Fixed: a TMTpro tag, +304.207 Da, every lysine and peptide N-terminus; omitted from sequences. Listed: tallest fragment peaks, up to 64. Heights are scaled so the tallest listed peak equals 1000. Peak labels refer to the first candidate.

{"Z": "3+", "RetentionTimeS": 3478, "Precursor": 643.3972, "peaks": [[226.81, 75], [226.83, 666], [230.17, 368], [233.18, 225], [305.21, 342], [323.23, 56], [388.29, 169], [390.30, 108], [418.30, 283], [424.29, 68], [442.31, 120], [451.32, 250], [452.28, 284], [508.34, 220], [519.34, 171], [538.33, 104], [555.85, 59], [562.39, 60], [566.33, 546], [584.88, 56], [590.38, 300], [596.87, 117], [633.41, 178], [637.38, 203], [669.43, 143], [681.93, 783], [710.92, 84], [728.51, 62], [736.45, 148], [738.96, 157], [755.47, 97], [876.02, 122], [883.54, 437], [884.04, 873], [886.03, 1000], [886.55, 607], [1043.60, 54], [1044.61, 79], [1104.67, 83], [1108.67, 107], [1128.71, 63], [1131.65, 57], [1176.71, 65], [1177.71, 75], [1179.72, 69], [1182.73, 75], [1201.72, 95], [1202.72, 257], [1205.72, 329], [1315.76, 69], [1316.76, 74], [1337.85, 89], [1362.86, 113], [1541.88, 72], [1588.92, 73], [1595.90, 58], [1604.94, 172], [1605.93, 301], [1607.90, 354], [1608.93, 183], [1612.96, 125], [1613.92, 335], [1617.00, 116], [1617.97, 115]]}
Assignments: tag ion = 305.21, a1 = 424.29, y1 = 451.32, b1 = 452.28, y2 = 508.34, a2 = 538.33, b2 = 566.33, y5++ = 584.88, b5++ = 596.87, y6++ = 633.41, y3 = 637.38, y7++ = 681.93, b7++ = 710.92, y4 = 736.45, y8++ = 738.96, y7 = 1362.86
Possible peptides:
- FNPPKVEGK, almost certain, 99%
Precursor mass error: -0.8 ppm; Explained intensity: 28%; Bonds covered: 8 of 8

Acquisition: The protein sample was treated with trypsin for digestion. Source instrument: Orbitrap Fusion Lumos.